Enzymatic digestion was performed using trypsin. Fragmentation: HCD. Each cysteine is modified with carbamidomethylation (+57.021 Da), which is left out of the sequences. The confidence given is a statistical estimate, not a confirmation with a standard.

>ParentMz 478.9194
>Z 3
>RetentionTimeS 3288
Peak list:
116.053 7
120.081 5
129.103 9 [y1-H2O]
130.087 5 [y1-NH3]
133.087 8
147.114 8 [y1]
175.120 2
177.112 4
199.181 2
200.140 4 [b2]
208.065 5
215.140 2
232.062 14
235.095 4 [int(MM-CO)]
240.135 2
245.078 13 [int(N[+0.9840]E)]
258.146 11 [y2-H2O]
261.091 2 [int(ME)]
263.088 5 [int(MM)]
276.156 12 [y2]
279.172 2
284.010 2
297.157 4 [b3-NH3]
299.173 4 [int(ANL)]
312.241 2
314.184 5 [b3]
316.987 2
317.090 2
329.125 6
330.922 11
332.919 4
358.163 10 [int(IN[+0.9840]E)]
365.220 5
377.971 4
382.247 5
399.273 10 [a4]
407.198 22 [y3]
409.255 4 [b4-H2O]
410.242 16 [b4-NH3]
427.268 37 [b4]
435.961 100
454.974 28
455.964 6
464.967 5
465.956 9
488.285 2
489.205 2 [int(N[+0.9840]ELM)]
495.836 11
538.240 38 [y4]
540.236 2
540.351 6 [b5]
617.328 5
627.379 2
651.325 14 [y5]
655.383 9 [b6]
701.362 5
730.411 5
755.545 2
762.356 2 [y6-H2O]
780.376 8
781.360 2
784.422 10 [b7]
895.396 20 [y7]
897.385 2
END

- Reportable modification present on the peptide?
  Yes. Reportable: deamidation on N6.

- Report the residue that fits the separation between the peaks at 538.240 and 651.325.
  For a gap of 113.085, the match is leucine or isoleucine (L/I), with residue mass 113.084.

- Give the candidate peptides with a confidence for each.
  KANLIN[+0.9840]ELMMEK, 99%

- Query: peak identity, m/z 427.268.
  m/z 427.268 = b4; the first 4 residues (KANL), charge 1+.

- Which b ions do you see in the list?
  b2, b3, b4, b5, b6 and b7.

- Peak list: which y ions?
  y1, y2, y3, y4, y5 and y7.

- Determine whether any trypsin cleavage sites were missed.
  No cut occurred after K1, so the count is 1.